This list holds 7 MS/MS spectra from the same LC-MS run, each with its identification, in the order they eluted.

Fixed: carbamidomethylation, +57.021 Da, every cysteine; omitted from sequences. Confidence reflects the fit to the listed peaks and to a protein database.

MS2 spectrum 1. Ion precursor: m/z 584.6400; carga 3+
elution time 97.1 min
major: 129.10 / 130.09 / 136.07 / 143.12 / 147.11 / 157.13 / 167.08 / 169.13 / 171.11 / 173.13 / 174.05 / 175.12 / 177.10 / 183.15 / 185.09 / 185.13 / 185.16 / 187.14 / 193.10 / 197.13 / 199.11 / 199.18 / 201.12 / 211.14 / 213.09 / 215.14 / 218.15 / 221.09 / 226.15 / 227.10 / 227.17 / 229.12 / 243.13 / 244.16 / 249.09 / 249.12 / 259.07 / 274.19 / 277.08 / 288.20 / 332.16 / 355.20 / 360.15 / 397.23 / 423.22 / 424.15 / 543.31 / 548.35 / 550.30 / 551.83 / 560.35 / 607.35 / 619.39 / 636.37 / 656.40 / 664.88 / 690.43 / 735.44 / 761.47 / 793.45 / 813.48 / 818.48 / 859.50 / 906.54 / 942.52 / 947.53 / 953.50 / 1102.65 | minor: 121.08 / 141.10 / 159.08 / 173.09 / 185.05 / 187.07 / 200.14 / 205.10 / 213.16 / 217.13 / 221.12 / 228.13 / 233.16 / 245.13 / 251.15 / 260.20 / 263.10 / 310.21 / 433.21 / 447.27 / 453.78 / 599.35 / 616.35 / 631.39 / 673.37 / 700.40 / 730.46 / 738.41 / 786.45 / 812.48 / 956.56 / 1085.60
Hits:
* M[+15.9949]EFPEPVIHIAVEPK: high, 99%
Mods: oxidation on M1 | Matched intensity: 34%
Peak annotations:
| m/z | ion |
|---|---|
| 147.11 | y1 |
| 244.16 | y2 |
| 543.31 | y5 |
| 656.40 | y6 |
| 793.45 | y7 |
| 397.23 | y7²⁺ |
| 906.54 | y8 |
| 453.78 | y8²⁺ |
| 1102.65 | y10 |
| 551.83 | y10²⁺ |
| 616.35 | y11²⁺ |
| 664.88 | y12²⁺ |
| 738.41 | y13²⁺ |
| 277.08 | b2 |
| 424.15 | b3 |
| 129.10 | y1-H2O |
| 130.09 | y1-NH3 |
| 226.15 | y2-H2O |
| 355.20 | y3-H2O |
| 213.09 | b2-CH4SO |
| 259.07 | b2-H2O |
| 360.15 | b3-CH4SO |
| 249.09 | a2 |
| 310.21 | PVI internal |
| 423.22 | PEPV internal |
| 447.27 | PVIH internal |
| 560.35 | PVIHI internal |
| 631.39 | PVIHIA internal |

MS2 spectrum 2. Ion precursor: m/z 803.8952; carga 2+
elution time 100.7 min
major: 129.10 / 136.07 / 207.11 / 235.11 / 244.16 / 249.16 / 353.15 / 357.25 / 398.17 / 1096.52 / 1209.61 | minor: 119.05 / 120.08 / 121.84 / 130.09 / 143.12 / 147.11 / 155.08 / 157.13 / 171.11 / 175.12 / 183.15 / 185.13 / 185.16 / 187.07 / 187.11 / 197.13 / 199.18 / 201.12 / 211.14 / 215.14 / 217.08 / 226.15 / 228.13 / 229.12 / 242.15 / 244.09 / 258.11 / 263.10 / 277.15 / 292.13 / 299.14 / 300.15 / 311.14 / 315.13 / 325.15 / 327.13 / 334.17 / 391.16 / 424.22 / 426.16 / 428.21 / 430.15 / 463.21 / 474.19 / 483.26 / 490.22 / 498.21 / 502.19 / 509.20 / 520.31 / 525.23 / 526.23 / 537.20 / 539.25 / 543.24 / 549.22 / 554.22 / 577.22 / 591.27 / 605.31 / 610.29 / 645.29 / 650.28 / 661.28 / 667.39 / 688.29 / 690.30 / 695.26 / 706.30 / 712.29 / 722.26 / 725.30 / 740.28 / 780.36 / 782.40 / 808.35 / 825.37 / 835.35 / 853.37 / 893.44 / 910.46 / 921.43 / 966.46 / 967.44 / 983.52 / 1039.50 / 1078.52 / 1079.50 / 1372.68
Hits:
* AYYIGEQDFYLPK: high, 99%
Mods: none | Matched intensity: 79%
Peak annotations:
| m/z | ion |
|---|---|
| 147.11 | y1 |
| 244.16 | y2 |
| 357.25 | y3 |
| 520.31 | y4 |
| 782.40 | y6 |
| 910.46 | y7 |
| 1039.50 | y8 |
| 1096.52 | y9 |
| 1209.61 | y10 |
| 605.31 | y10²⁺ |
| 1372.68 | y11 |
| 235.11 | b2 |
| 398.17 | b3 |
| 825.37 | b7 |
| 129.10 | y1-H2O |
| 130.09 | y1-NH3 |
| 226.15 | y2-H2O |
| 893.44 | y7-NH3 |
| 1078.52 | y9-H2O |
| 1079.50 | y9-NH3 |
| 808.35 | b7-NH3 |
| 207.11 | a2 |
| 143.12 | IG-CO internal |
| 171.11 | IG internal |
| 183.15 | LP-CO internal |
| 187.07 | GE internal |
| 211.14 | LP internal |
| 244.09 | QD internal |
| 249.16 | YI-CO internal |
| 258.11 | EQ internal |
| 263.10 | DF internal |
| 277.15 | YI internal |
| 299.14 | YY-CO internal |
| 300.15 | IGE internal |
| 311.14 | FY internal |
| 315.13 | GEQ internal |
| 327.13 | YY internal |
| 334.17 | YIG internal |
| 391.16 | QDF internal |
| 424.22 | FYL internal |
| 426.16 | DFY internal |
| 428.21 | IGEQ internal |
| 430.15 | GEQD internal |
| 463.21 | YIGE internal |
| 539.25 | DFYL internal |
| 554.22 | QDFY internal |
| 120.08 | Imm-F |
| 136.07 | Imm-Y |

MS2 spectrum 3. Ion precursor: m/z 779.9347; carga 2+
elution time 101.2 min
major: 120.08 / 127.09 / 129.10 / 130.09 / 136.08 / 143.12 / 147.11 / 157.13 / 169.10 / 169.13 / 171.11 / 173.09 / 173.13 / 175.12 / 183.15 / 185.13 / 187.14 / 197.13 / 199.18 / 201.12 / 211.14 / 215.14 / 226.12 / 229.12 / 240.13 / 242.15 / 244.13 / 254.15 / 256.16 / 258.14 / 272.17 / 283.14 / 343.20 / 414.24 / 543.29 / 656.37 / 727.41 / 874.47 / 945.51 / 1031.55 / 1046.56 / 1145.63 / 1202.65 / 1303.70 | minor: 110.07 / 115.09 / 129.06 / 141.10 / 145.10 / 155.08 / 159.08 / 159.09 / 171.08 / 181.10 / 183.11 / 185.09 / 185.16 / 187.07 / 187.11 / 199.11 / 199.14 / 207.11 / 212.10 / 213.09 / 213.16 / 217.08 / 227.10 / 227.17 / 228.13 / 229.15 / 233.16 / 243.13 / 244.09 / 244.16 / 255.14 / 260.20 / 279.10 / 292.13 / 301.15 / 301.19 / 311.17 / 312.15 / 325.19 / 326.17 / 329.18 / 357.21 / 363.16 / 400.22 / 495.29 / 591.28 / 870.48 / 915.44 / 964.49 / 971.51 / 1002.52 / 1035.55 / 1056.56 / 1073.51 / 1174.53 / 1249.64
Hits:
* LAATGVTAFALEAAPR: high, 99%
Mods: none | Matched intensity: 41%
Peak annotations:
| m/z | ion |
|---|---|
| 175.12 | y1 |
| 272.17 | y2 |
| 543.29 | y5 |
| 656.37 | y6 |
| 727.41 | y7 |
| 874.47 | y8 |
| 945.51 | y9 |
| 1046.56 | y10 |
| 1202.65 | y12 |
| 1303.70 | y13 |
| 185.13 | b2 |
| 256.16 | b3 |
| 357.21 | b4 |
| 255.14 | y2-NH3 |
| 495.29 | b6-H2O |
| 157.13 | a2 |
| 226.12 | AAT-H2O internal |
| 240.13 | AAP internal |
| 244.13 | AAT internal |
| 258.14 | TGV internal |
| 301.15 | AATG internal |
| 329.18 | ATGV internal |
| 120.08 | Imm-F |

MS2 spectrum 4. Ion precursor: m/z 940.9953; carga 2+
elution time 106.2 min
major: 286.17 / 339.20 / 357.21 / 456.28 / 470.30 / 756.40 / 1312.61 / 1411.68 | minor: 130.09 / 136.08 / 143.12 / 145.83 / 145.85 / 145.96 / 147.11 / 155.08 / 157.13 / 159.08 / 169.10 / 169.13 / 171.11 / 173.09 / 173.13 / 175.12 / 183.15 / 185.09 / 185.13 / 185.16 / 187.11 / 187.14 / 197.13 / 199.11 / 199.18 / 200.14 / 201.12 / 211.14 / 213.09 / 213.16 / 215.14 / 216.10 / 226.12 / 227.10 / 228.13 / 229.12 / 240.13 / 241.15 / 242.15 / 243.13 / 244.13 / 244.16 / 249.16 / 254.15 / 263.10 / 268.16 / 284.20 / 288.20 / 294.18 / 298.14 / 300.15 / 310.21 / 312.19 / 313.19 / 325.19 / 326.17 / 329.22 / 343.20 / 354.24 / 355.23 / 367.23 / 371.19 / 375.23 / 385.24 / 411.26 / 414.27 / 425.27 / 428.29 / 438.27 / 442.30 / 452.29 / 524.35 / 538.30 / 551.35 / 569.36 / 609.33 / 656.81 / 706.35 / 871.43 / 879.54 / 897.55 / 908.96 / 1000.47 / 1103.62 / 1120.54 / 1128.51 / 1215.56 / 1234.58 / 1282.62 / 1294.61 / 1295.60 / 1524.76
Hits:
* AITALVPSQEDFAYSIR: high, 99%
Mods: none | Matched intensity: 69%
Peak annotations:
| m/z | ion |
|---|---|
| 175.12 | y1 |
| 288.20 | y2 |
| 375.23 | y3 |
| 538.30 | y4 |
| 609.33 | y5 |
| 756.40 | y6 |
| 871.43 | y7 |
| 1000.47 | y8 |
| 1215.56 | y10 |
| 1312.61 | y11 |
| 656.81 | y11²⁺ |
| 1411.68 | y12 |
| 706.35 | y12²⁺ |
| 1524.76 | y13 |
| 185.13 | b2 |
| 286.17 | b3 |
| 357.21 | b4 |
| 470.30 | b5 |
| 569.36 | b6 |
| 1294.61 | y11-H2O |
| 268.16 | b3-H2O |
| 339.20 | b4-H2O |
| 452.29 | b5-H2O |
| 551.35 | b6-H2O |
| 157.13 | a2 |
| 329.22 | a4 |
| 442.30 | a5 |
| 155.08 | TA-H2O internal |
| 169.13 | VP-CO internal |
| 173.09 | TA internal |
| 173.13 | SI-CO internal |
| 185.09 | PS internal |
| 185.16 | LV-CO internal |
| 187.14 | IT-CO internal |
| 197.13 | VP internal |
| 201.12 | SI internal |
| 213.16 | LV internal |
| 215.14 | IT internal |
| 216.10 | SQ internal |
| 263.10 | DF internal |
| 284.20 | ALV internal |
| 310.21 | LVP internal |
| 385.24 | TALV internal |
| 136.08 | Imm-Y |

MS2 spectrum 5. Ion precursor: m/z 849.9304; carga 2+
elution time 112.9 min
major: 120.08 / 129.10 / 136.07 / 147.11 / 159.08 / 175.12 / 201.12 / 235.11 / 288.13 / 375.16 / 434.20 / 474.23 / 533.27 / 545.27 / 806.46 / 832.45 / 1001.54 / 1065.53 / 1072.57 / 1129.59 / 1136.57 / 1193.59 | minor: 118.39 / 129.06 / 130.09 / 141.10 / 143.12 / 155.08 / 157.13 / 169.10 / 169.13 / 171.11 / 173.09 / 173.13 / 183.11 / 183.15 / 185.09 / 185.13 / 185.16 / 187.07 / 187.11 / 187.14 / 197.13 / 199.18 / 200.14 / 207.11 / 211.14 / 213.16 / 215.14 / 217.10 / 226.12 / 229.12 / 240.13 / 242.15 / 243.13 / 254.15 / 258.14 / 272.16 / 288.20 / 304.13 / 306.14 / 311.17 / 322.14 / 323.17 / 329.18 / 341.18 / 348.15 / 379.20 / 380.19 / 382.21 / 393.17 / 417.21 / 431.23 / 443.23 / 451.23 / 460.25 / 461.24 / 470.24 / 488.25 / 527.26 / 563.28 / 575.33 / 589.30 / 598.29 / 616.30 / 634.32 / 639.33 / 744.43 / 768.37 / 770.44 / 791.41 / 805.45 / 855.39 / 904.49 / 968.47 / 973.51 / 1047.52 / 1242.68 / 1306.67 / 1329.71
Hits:
* ASFSLGAPLSEM[+15.9949]LGFR: high, 99%
Mods: oxidation on M12 | Matched intensity: 56%
Peak annotations:
| m/z | ion |
|---|---|
| 175.12 | y1 |
| 379.20 | y3 |
| 639.33 | y5 |
| 768.37 | y6 |
| 855.39 | y7 |
| 968.47 | y8 |
| 1065.53 | y9 |
| 533.27 | y9²⁺ |
| 1136.57 | y10 |
| 1193.59 | y11 |
| 1306.67 | y12 |
| 159.08 | b2 |
| 306.14 | b3 |
| 393.17 | b4 |
| 563.28 | b6 |
| 634.32 | b7 |
| 904.49 | y8-CH4SO |
| 1001.54 | y9-CH4SO |
| 1047.52 | y9-H2O |
| 1072.57 | y10-CH4SO |
| 1129.59 | y11-CH4SO |
| 1242.68 | y12-CH4SO |
| 1329.71 | y13-CH4SO |
| 288.13 | b3-H2O |
| 375.16 | b4-H2O |
| 488.25 | b5-H2O |
| 545.27 | b6-H2O |
| 616.30 | b7-H2O |
| 226.12 | GAP internal |
| 240.13 | SLG-H2O internal |
| 242.15 | LGA internal |
| 258.14 | SLG internal |
| 304.13 | SFS-H2O internal |
| 322.14 | SFS internal |
| 329.18 | SLGA internal |
| 120.08 | Imm-F |

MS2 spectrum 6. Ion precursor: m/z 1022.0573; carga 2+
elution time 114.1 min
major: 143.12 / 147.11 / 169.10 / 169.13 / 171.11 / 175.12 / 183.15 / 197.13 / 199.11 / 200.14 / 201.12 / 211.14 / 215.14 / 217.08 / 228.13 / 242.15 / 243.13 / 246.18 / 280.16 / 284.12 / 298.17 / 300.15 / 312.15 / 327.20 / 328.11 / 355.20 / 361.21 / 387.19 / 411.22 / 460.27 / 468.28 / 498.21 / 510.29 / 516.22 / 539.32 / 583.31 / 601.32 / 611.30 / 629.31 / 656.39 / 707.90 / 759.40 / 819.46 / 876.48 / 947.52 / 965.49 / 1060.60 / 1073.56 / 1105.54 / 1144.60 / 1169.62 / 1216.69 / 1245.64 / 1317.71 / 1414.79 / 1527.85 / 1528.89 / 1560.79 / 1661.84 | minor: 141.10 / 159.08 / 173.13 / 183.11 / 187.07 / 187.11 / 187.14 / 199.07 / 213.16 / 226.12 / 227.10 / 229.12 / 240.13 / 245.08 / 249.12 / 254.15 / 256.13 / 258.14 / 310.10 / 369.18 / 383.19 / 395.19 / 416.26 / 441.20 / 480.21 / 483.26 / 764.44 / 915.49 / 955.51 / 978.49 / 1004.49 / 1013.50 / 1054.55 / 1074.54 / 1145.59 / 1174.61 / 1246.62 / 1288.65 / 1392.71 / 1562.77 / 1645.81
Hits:
* GIEDTLPTGVLAGYPVVDVK: high, 99%
Mods: none | Matched intensity: 46%
Peak annotations:
| m/z | ion |
|---|---|
| 147.11 | y1 |
| 246.18 | y2 |
| 361.21 | y3 |
| 460.27 | y4 |
| 656.39 | y6 |
| 819.46 | y7 |
| 876.48 | y8 |
| 947.52 | y9 |
| 1060.60 | y10 |
| 1216.69 | y12 |
| 1317.71 | y13 |
| 1414.79 | y14 |
| 707.90 | y14²⁺ |
| 1527.85 | y15 |
| 764.44 | y15²⁺ |
| 171.11 | b2 |
| 300.15 | b3 |
| 516.22 | b5 |
| 629.31 | b6 |
| 498.21 | b5-H2O |
| 611.30 | b6-H2O |
| 965.49 | b10-H2O |
| 143.12 | a2 |
| 601.32 | a6 |
| 240.13 | TGV-H2O internal |
| 242.15 | LAG internal |
| 256.13 | PTG internal |
| 258.14 | TGV internal |
| 355.20 | PTGV internal |
| 411.22 | PVVD internal |

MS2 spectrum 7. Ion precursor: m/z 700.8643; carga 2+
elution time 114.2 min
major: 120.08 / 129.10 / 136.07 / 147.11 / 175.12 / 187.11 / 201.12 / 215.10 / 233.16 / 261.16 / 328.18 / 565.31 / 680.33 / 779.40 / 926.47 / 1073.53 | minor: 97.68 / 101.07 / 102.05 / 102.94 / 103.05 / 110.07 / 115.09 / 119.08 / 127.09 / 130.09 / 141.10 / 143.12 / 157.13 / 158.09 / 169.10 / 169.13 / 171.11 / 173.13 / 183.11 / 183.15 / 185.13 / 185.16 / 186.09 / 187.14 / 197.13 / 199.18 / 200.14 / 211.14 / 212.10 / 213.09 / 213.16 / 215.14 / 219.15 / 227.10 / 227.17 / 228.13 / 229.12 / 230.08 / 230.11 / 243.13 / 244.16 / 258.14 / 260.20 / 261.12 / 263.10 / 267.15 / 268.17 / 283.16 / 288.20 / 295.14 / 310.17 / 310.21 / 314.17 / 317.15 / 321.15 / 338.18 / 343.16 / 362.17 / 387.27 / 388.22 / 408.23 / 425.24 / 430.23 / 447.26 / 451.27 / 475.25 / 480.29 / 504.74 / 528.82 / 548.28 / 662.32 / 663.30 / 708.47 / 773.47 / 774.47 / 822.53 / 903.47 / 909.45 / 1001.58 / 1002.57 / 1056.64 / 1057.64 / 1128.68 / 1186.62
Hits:
* DVLFFVDNIYR: high, 99%
Mods: none | Matched intensity: 70%
Peak annotations:
| m/z | ion |
|---|---|
| 175.12 | y1 |
| 338.18 | y2 |
| 451.27 | y3 |
| 565.31 | y4 |
| 680.33 | y5 |
| 779.40 | y6 |
| 926.47 | y7 |
| 1073.53 | y8 |
| 1186.62 | y9 |
| 215.10 | b2 |
| 328.18 | b3 |
| 475.25 | b4 |
| 158.09 | y1-NH3 |
| 321.15 | y2-NH3 |
| 548.28 | y4-NH3 |
| 662.32 | y5-H2O |
| 663.30 | y5-NH3 |
| 909.45 | y7-NH3 |
| 310.17 | b3-H2O |
| 187.11 | a2 |
| 447.26 | a4 |
| 185.16 | VL-CO internal |
| 200.14 | NI-CO internal |
| 213.16 | VL internal |
| 228.13 | NI internal |
| 230.08 | DN internal |
| 233.16 | LF-CO internal |
| 261.16 | LF internal |
| 267.15 | FF-CO internal |
| 295.14 | FF internal |
| 343.16 | DNI internal |
| 362.17 | FVD internal |
| 408.23 | LFF internal |
| 120.08 | Imm-F |
| 136.07 | Imm-Y |

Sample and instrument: Enzyme used for proteolysis: trypsin. Measured on Q Exactive Plus (HCD).